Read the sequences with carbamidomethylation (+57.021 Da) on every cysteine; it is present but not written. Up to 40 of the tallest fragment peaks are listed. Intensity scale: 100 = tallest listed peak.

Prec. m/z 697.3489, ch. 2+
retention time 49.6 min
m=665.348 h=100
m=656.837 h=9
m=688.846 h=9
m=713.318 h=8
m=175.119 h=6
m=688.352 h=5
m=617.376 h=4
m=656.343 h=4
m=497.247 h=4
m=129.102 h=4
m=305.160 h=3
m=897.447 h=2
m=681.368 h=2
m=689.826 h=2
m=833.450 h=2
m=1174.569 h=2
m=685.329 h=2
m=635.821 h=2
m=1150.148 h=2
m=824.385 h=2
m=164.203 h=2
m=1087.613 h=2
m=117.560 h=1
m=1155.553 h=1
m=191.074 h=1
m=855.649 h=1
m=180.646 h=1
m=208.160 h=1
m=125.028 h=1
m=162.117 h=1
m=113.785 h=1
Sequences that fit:
- RPQDTDM(ox)VIFR	90%
Modified residues: oxidation on M7 | Chemical formula: C59H96N18O19S | Monoisotopic mass: 1392.6820 Da | Share of listed intensity explained: 74% | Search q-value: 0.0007 | Protein's organism: Bacillus atrophaeus | Stretches of unproven order: R1-D4, T5-D6, M7-F10
Peak identities: 175.119 y1, 305.160 y2-NH3, 497.247 b4, 617.376 y5-CH4SO, 665.348 parent-CH4SO 2+, 681.368 y5, 685.329 a6, 688.352 parent-H2O 2+, 713.318 b6, 833.450 y7-CH4SO, 897.447 y7

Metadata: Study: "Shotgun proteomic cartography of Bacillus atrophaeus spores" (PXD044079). Species of origin: Bacillus atrophaeus ATCC 9372. Conditions of this sample: strain: ATCC 9372; material: spores; extract: SDS-PAGE single band, trypsin digest. Peptides were generated by digestion with trypsin. The instrument was Q Exactive HF.